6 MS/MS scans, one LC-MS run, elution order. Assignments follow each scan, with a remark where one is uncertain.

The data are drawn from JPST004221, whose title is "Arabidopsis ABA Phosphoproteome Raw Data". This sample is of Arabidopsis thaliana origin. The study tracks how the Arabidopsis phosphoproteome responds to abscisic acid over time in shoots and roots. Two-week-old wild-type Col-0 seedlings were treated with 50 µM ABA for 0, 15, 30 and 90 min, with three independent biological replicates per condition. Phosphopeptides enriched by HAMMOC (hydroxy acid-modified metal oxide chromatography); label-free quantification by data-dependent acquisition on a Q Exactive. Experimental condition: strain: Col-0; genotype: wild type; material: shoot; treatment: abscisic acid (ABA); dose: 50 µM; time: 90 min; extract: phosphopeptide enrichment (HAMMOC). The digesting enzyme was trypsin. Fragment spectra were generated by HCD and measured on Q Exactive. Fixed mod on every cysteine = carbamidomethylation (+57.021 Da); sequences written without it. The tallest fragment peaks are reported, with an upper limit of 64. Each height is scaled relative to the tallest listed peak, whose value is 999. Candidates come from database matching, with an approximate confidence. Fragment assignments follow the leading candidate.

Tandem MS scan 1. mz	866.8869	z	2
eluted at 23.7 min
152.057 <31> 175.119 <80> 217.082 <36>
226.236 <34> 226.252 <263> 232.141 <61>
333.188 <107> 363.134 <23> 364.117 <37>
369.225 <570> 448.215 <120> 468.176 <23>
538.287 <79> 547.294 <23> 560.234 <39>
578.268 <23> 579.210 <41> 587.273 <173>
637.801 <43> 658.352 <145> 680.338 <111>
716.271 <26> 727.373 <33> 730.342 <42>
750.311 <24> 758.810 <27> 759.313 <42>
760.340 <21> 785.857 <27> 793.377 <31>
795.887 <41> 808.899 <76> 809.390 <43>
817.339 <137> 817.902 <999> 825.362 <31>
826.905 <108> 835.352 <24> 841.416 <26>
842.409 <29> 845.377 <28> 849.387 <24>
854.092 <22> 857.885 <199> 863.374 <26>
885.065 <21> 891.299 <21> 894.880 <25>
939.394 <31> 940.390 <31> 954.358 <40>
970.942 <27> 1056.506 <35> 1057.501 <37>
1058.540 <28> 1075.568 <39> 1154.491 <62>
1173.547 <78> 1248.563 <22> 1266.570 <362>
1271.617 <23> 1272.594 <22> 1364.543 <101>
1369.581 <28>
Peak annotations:
- 175.12: y1+
- 369.23: y3+
- 793.38: y6+
- 1173.55: y10+
- 587.27: y10++
- 637.80: y11++
- 730.34: y13++
- 560.23: b6+
- 940.39: b10+
- 1364.54: b13+
- 1075.57: y10-H3PO4+
- 538.29: y10-H3PO4++
- 578.27: y10-H2O++
- 785.86: y14-H2O++
- 1266.57: b13-H3PO4+
- 817.90: parent-H3PO4++
- 857.89: parent-H2O++
- 217.08: SE internal
Possible identities:
1. GSEGQTPPGESRT[Phospho]PPR: moderate, 70%
2. GSEGQTPPGES[Phospho]RTPPR: very low, 15%

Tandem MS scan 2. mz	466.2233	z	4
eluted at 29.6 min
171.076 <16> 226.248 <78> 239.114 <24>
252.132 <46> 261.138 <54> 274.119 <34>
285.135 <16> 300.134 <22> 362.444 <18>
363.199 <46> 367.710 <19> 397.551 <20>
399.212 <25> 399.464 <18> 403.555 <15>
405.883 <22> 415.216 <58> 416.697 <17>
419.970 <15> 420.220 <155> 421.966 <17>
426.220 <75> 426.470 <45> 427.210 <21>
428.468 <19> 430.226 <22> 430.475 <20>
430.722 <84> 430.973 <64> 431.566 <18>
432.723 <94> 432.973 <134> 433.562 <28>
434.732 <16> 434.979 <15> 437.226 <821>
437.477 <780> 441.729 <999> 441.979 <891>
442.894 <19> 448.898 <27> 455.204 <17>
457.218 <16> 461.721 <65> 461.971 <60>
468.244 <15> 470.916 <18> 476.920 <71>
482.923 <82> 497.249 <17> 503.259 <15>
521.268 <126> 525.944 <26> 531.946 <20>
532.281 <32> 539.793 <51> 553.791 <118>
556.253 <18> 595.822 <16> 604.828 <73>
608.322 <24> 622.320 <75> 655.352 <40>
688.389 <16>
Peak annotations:
- 363.20: y3+
- 420.22: y4+
- 521.27: y5+
- 261.14: y5++
- 434.73: y8++
- 604.83: y11++
- 403.56: y11+++
- 655.35: y12++
- 482.92: y13+++
- 362.44: y13++++
- 531.95: y14+++
- 399.21: y14++++
- 503.26: y5-H2O+
- 252.13: y5-H2O++
- 426.22: y8-NH3++
- 595.82: y11-H2O++
- 171.08: b2-H3PO4+
- 455.20: b4-H3PO4+
- 556.25: b5-H3PO4+
- 497.25: b9-H3PO4++
- 553.79: b10-H3PO4++
- 622.32: b11-H3PO4++
- 441.73: parent-H3PO4++++
- 461.72: parent-H2O++++
- 461.97: parent-NH3++++
- 688.39: PSRPIH internal
- 399.46: y14++++ isotope
- 441.98: parent-H3PO4++++ isotope
- 532.28: y14+++ isotope
Possible identities:
1. S[Phospho]TFHTPSRPIHTGTSR: low, 60%
2. ST[Phospho]FHTPSRPIHTGTSR: very low, 35%

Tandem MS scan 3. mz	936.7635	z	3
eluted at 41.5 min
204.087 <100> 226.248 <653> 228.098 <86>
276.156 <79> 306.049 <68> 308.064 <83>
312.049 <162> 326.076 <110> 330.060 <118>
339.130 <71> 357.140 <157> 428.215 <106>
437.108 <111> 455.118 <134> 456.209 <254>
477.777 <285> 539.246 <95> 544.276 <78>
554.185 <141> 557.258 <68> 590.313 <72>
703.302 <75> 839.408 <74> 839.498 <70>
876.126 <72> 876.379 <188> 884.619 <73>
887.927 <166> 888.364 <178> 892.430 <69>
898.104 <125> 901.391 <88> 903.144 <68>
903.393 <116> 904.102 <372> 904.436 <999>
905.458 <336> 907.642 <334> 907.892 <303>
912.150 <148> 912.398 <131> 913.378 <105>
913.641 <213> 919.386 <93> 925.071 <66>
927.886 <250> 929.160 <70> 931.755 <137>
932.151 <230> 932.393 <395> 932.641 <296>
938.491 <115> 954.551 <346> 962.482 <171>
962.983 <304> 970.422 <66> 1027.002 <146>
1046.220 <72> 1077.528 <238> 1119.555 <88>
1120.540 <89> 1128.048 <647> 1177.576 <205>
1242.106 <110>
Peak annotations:
- 954.55: y8+
- 477.78: y8++
- 905.46: y16++
- 962.48: y17++
- 1027.00: y18++
- 1077.53: y19++
- 1128.05: y20++
- 1177.58: y21++
- 1242.11: y22++
- 326.08: b3+
- 455.12: b4+
- 554.19: b5+
- 590.31: y10-H2O++
- 228.10: b3-H3PO4+
- 308.06: b3-H2O+
- 357.14: b4-H3PO4+
- 437.11: b4-H2O+
- 456.21: b5-H3PO4+
- 557.26: b6-H3PO4+
- 901.39: b9-H3PO4+
- 904.10: parent-H3PO4+++
- 904.44: parent-H3PO4+++ isotope
- 962.98: y17++ isotope
Possible identities:
1. S[Phospho]GTEVTTENPSGEELQDPSQRPNKK: high, 85%
Order not fixed by the main ion series: S1-T3, P10-D17, P18-K25

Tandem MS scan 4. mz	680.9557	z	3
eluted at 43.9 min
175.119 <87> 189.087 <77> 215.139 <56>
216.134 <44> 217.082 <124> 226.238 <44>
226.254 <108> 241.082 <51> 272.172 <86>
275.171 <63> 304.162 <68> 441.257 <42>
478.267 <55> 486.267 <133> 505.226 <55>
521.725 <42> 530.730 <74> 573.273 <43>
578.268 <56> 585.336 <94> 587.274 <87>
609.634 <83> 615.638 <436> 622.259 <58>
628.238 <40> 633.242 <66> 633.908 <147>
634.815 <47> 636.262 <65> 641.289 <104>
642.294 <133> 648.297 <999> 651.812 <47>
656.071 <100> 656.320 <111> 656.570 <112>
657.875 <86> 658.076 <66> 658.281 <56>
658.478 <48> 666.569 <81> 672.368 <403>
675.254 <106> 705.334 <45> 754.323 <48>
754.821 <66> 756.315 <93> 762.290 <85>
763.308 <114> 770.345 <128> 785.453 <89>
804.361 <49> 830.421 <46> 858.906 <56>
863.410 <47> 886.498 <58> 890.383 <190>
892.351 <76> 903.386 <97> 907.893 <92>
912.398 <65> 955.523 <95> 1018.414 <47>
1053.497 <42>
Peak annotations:
- 175.12: y1+
- 304.16: y2+
- 770.35: y6+
- 216.13: b2+
- 675.25: b6+
- 762.29: b7+
- 890.38: b8+
- 636.26: b11++
- 486.27: y4-H3PO4+
- 585.34: y5-H3PO4+
- 672.37: y6-H3PO4+
- 785.45: y7-H3PO4+
- 886.50: y8-H3PO4+
- 1053.50: y9-H3PO4+
- 634.82: y11-H3PO4++
- 907.89: y16-H3PO4++
- 530.73: b10-H3PO4++
- 587.27: b11-H3PO4++
- 648.30: parent-H3PO4+++
- 215.14: TI internal
Possible identities:
1. KSNDDDSKS[Phospho]TISVLS[Phospho]ER: very high, 98%
Order not fixed by the main ion series: K1-S2, N3-D6, S9-I11, S12-S15

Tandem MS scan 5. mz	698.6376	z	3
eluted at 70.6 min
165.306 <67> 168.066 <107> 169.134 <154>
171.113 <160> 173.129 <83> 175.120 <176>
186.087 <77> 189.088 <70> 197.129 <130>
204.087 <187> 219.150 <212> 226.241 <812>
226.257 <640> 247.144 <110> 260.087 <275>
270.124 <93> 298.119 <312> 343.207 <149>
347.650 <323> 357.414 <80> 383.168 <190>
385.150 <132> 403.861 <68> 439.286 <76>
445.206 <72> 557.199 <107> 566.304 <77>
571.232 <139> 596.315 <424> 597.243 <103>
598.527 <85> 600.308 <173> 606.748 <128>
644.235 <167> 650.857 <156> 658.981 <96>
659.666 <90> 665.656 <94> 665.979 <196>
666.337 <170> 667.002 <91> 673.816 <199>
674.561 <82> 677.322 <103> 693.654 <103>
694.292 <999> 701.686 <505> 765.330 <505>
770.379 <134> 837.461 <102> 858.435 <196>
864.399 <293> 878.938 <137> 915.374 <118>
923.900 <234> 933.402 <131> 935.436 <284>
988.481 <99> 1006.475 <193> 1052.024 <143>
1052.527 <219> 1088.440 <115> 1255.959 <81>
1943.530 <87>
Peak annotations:
- 175.12: y1+
- 343.21: y3+
- 597.24: y5+
- 694.29: y6+
- 347.65: y6++
- 765.33: y7+
- 383.17: y7++
- 864.40: y8+
- 935.44: y9+
- 1006.48: y10+
- 298.12: b2+
- 385.15: b3+
- 557.20: b5+
- 644.24: b6+
- 1088.44: b11+
- 596.32: y6-H3PO4+
- 837.46: y9-H3PO4+
- 270.12: a2+
- 665.98: parent-H3PO4+++
- 171.11: AV internal
- 186.09: NA internal
- 260.09: SGD internal
Possible identities:
1. [Gln->pyro-Glu]-QWSGDSGTTNAAAVAPSS[Phospho]PAR: high, 85%
2. [Gln->pyro-Glu]-QWSGDSGTTNAAAVAPS[Phospho]SPAR: very low, 10%
Order not fixed by the main ion series: Q1-W2, G4-D5, G7-A11, S17-S18, P19-A20

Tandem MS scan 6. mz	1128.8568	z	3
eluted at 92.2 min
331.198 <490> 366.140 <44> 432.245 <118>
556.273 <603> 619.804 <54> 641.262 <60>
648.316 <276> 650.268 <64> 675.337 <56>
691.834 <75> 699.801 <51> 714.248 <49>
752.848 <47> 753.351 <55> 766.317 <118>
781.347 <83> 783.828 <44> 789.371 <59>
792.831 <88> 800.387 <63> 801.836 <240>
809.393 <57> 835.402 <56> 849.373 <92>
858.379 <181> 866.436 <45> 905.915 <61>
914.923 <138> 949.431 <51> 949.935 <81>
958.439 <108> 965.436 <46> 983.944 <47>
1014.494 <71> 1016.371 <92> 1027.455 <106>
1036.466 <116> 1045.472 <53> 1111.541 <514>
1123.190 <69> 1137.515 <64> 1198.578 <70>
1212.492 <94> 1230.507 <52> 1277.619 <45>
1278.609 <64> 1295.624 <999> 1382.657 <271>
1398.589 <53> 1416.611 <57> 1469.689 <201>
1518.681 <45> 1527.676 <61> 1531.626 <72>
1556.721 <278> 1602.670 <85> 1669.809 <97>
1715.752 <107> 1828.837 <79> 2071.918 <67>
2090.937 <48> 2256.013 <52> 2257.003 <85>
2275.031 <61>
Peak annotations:
- 331.20: y3+
- 432.25: y4+
- 675.34: y6+
- 789.37: y7+
- 1014.49: y9+
- 1111.54: y10+
- 556.27: y10++
- 1198.58: y11+
- 1295.62: y12+
- 648.32: y12++
- 1382.66: y13+
- 691.83: y13++
- 1469.69: y14+
- 1556.72: y15+
- 1669.81: y16+
- 835.40: y16++
- 714.25: b6+
- 1016.37: b9+
- 1230.51: b11+
- 1416.61: b13+
- 1531.63: b14+
- 766.32: b14++
- 1602.67: b15+
- 801.84: b15++
- 1715.75: b16+
- 858.38: b16++
- 1828.84: b17+
- 914.92: b17++
- 958.44: b18++
- 1045.47: b20++
- 1137.52: b22++
- 1527.68: b29++
- 1277.62: y12-H2O+
- 1278.61: y12-NH3+
- 1212.49: b11-H2O+
- 650.27: b12-H2O++
- 1398.59: b13-H2O+
- 699.80: b13-H2O++
- 752.85: b15-H3PO4++
- 792.83: b15-H2O++
- 809.39: b16-H3PO4++
- 849.37: b16-H2O++
- 905.92: b17-H2O++
- 949.43: b18-H2O++
- 2071.92: b20-H2O+
- 1036.47: b20-H2O++
- 2256.01: b22-H2O+
- 2257.00: b22-NH3+
- 1518.68: b29-H2O++
- 1123.19: parent-NH3+++
- 753.35: b15-H3PO4++ isotope
- 949.94: b18-H2O++ isotope
Possible identities:
1. SRTS[Phospho]SDSSQLTSVDALLSSSPSPPQNNETPSK: very low, 35%
2. SRTSS[Phospho]DSSQLTSVDALLSSSPSPPQNNETPSK: very low, 25%
3. SRT[Phospho]SSDSSQLTSVDALLSSSPSPPQNNETPSK: very low, 15%
4. S[Phospho]RTSSDSSQLTSVDALLSSSPSPPQNNETPSK: very low, 5%